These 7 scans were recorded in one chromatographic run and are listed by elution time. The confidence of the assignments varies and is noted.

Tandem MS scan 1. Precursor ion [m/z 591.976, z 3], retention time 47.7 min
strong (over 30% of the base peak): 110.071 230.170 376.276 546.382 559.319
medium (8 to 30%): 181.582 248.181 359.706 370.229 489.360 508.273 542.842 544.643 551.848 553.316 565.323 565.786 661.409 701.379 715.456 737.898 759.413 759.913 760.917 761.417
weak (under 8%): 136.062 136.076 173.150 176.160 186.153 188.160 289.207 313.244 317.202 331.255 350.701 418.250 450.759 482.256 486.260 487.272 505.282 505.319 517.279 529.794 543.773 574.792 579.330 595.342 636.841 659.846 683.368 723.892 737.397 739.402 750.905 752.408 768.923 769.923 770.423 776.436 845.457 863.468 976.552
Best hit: [+229.1629]-STS[+79.9663]GRLSDDGIK[+229.1629]
Match probability: 0.50
Runners-up: [+229.1629]-STSGRLS[+79.9663]DDGIK[+229.1629] - 0.45; [+229.1629]-ST[+79.9663]SGRLSDDGIK[+229.1629] - 0.05
Measured neutral mass: 1772.906 Da
Identified fragments, taking the likeliest candidate:
m/z 230.170: whole tag
m/z 559.319: parent-H3PO4+++
m/z 376.276: y1
m/z 546.382: y3
m/z 565.786: b9-H3PO4++
m/z 661.409: y4
m/z 508.273: b8-H3PO4++
m/z 489.360: y2
m/z 759.413: y5-NH3
m/z 450.759: b7-H3PO4++
m/z 317.202: b1
m/z 350.701: b5-H3PO4++
m/z 863.468: y6
m/z 776.436: y5
m/z 845.457: y6-H2O
m/z 487.272: b3-H3PO4
m/z 289.207: a1
m/z 595.342: y9++
m/z 418.250: b2
m/z 976.552: y7

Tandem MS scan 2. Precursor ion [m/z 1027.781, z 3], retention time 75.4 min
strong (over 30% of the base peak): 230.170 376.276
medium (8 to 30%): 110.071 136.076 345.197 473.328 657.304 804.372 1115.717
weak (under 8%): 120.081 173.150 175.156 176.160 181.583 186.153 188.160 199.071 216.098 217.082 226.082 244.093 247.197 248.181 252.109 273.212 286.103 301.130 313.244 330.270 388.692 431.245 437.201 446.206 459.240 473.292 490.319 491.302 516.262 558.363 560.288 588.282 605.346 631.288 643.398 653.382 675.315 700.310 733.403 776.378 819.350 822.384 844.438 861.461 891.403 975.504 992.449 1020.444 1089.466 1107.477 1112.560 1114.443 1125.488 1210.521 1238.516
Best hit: [+229.1629]-DNESFS[+79.9663]ESMLNENYHNQQNDK[+229.1629]
Match probability: 0.70
Runners-up: [+229.1629]-DNESFSESMLNENY[+79.9663]HNQQNDK[+229.1629] - 0.20; [+229.1629]-DNESFSES[+79.9663]MLNENYHNQQNDK[+229.1629] - 0.05
Measured neutral mass: 3080.321 Da
Identified fragments, taking the likeliest candidate:
m/z 230.170: whole tag
m/z 376.276: y1
m/z 110.071: imm H
m/z 345.197: b1
m/z 136.076: imm Y
m/z 657.304: b4-H2O
m/z 804.372: b5-H2O
m/z 975.504: y6
m/z 605.346: y3
m/z 1107.477: b8-H3PO4
m/z 588.282: b3
m/z 459.240: b2
m/z 560.288: a3
m/z 252.109: int HN
m/z 244.093: int NE
m/z 733.403: y4
m/z 1020.444: b7-H3PO4
m/z 891.403: b6-H3PO4
m/z 226.082: int NE-H2O
m/z 491.302: y2
m/z 1238.516: b9-H3PO4
m/z 199.071: int ES-H2O
m/z 216.098: int NE-CO
m/z 861.461: y5
m/z 844.438: y5-NH3
m/z 431.245: a2
m/z 301.130: int YH
m/z 446.206: int SMLN
m/z 675.315: b4
m/z 1112.560: y7
m/z 473.292: y2-H2O
m/z 822.384: b5
m/z 217.082: int ES
m/z 120.081: imm F

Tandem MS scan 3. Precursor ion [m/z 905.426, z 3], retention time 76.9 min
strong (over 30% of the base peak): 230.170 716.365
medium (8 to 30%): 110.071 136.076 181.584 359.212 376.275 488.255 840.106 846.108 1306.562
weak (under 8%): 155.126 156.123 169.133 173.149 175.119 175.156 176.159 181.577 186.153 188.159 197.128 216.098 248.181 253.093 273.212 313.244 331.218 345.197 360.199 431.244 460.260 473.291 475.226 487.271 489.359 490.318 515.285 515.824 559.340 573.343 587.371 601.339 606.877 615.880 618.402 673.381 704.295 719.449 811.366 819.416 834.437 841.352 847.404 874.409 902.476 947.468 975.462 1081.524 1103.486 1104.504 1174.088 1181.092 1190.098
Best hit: [+229.1629]-EEIDMQESDIS[+79.9663]K[+229.1629]NS[+79.9663]NK[+229.1629]
Match probability: 0.65
Runners-up: [+229.1629]-EEIDMQES[+79.9663]DISK[+229.1629]NS[+79.9663]NK[+229.1629] - 0.35
Measured neutral mass: 2713.256 Da
Identified fragments, taking the likeliest candidate:
m/z 230.170: whole tag
m/z 716.365: b4
m/z 376.275: y1
m/z 488.255: b2
m/z 359.212: b1
m/z 1306.562: b9
m/z 331.218: a1
m/z 490.318: y2
m/z 847.404: b5
m/z 601.339: b3
m/z 1104.504: b7
m/z 460.260: a2
m/z 673.381: y4-H3PO4
m/z 559.340: y3-H3PO4
m/z 975.462: b6
m/z 947.468: a6
m/z 573.343: a3
m/z 473.291: y2-NH3
m/z 515.824: y5-H3PO4++
m/z 819.416: a5

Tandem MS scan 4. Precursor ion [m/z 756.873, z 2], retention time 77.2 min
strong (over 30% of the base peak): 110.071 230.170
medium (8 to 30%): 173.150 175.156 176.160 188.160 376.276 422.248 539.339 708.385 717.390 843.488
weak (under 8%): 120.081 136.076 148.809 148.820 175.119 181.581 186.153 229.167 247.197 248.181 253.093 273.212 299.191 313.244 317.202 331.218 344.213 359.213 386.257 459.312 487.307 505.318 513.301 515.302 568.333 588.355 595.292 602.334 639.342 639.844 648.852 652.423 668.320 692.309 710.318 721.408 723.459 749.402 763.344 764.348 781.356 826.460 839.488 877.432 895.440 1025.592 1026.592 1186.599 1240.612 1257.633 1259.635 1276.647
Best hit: [+229.1629]-S[+79.9663]YDDAIYK[+229.1629]
Match probability: 0.75
Runners-up: [+229.1629]-SYDDAIY[+79.9663]K[+229.1629] - 0.10
Measured neutral mass: 1511.731 Da
Identified fragments, taking the likeliest candidate:
m/z 230.170: whole tag
m/z 376.276: y1
m/z 539.339: y2
m/z 136.076: imm Y
m/z 692.309: b4-H3PO4
m/z 723.459: y4
m/z 763.344: b5-H3PO4
m/z 652.423: y3

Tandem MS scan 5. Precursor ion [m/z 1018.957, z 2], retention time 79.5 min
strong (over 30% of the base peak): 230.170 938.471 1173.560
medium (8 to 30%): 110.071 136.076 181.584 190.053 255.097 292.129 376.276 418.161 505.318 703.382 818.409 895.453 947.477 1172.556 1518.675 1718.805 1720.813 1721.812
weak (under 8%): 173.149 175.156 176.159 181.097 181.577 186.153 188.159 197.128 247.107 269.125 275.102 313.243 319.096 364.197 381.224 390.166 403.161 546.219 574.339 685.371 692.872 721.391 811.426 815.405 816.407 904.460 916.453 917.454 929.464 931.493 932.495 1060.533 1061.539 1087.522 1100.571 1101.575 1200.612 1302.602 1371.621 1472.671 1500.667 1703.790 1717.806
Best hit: [+42.0106]-M[+15.9949]EYQLREIDES[+79.9663]EK[+229.1629]
Match probability: 0.98
Runners-up: none close
Explained intensity: 46%; Measured neutral mass: 2035.899 Da
Identified fragments:
m/z 230.170: whole tag
m/z 376.276: y1
m/z 136.076: imm Y
m/z 703.382: y4-H3PO4
m/z 255.097: b2-CH4SO
m/z 1172.556: b9-CH4SO
m/z 418.161: b3-CH4SO
m/z 190.053: b1
m/z 1718.805: y11
m/z 818.409: y5-H3PO4
m/z 505.318: y2
m/z 574.339: y3-H3PO4
m/z 932.495: y6-H3PO4 iso1
m/z 546.219: b4-CH4SO
m/z 319.096: b2
m/z 931.493: y6-H3PO4
m/z 815.405: b6-CH4SO
m/z 1060.533: y7-H3PO4

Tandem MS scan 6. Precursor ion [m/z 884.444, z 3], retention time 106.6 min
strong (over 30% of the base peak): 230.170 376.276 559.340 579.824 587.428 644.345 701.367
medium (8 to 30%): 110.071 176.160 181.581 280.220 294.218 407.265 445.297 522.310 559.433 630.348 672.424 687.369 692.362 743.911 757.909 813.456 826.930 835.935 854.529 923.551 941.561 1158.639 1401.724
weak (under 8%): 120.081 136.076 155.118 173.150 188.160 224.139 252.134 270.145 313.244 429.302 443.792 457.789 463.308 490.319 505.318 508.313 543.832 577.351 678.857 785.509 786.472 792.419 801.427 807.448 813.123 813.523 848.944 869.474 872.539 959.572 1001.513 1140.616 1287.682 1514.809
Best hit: [+229.1629]-K[+229.1629]PETEDENIS[+79.9663]SLINS[+79.9663]K[+229.1629]
Match probability: 0.90
Runners-up: [+229.1629]-K[+229.1629]PETEDENISS[+79.9663]LINS[+79.9663]K[+229.1629] - 0.05
Explained intensity: 66%; Measured neutral mass: 2650.310 Da
Identified fragments, taking the likeliest candidate:
m/z 230.170: whole tag
m/z 701.367: b8++
m/z 579.824: b6++
m/z 559.340: y3-H3PO4
m/z 587.428: b1
m/z 376.276: y1
m/z 644.345: b7++
m/z 445.297: y2-H3PO4
m/z 672.424: y4-H3PO4
m/z 757.909: b9++
m/z 1401.724: b8
m/z 1158.639: b6
m/z 407.265: b3++
m/z 835.935: b11-H3PO4++
m/z 522.310: b5++
m/z 559.433: a1
m/z 294.218: b1++
m/z 692.362: b8-H2O++
m/z 785.509: y5-H3PO4
m/z 1287.682: b7
m/z 792.419: b10-H3PO4++
m/z 1514.809: b9
m/z 872.539: y6-H3PO4
m/z 457.789: b4++
m/z 813.523: b3

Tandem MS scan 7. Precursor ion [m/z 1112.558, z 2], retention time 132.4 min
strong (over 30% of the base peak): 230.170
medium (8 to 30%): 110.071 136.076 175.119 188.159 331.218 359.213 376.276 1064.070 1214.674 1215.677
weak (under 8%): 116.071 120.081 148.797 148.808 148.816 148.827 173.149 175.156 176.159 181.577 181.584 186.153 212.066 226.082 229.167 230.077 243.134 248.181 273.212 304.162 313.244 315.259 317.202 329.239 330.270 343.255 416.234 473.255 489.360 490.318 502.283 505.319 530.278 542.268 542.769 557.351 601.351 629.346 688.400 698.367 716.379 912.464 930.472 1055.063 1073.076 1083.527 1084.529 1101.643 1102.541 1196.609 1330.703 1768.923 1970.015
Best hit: [+229.1629]-EGGGVS[+79.9663]VDGGGLLESALIER
Match probability: 0.99
Runners-up: none close
Explained intensity: 51%; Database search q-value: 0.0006; Measured neutral mass: 2223.101 Da
Identified fragments:
m/z 230.170: whole tag
m/z 175.119: y1
m/z 1215.677: y12 iso1
m/z 1214.674: y12
m/z 331.218: a1
m/z 359.213: b1
m/z 912.464: b8-H3PO4
m/z 530.278: b4
m/z 1084.529: b11-H3PO4 iso1
m/z 688.400: y6
m/z 698.367: b6-H3PO4
m/z 1083.527: b11-H3PO4
m/z 601.351: a5
m/z 629.346: b5
m/z 416.234: b2
m/z 473.255: b3
m/z 304.162: y2
m/z 1196.609: b12-H3PO4
m/z 502.283: a4
m/z 230.077: int DGG

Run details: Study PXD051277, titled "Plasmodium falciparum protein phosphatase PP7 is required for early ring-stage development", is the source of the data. Organism(s): Plasmodium falciparum 3D7. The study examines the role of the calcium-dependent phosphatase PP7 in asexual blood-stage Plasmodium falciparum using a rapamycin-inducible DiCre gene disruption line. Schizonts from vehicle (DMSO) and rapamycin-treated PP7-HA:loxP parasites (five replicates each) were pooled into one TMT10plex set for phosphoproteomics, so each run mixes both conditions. Recorded for this sample: strain: 3D7 DiCre PP7-HA:loxP; material: schizonts (saponin-lysed parasite pellet); medium: RPMI 1640 with Albumax II in human erythrocytes; extract: SMOAC phosphopeptide enrichment, basic reversed-phase fractionation; tmt channels: vehicle (DMSO) vs rapamycin-induced PP7 disruption, 5 each; fraction: fraction 4. Peptides were generated by digestion with trypsin. For these measurements the instrument was Orbitrap Eclipse and fragmentation was done by HCD.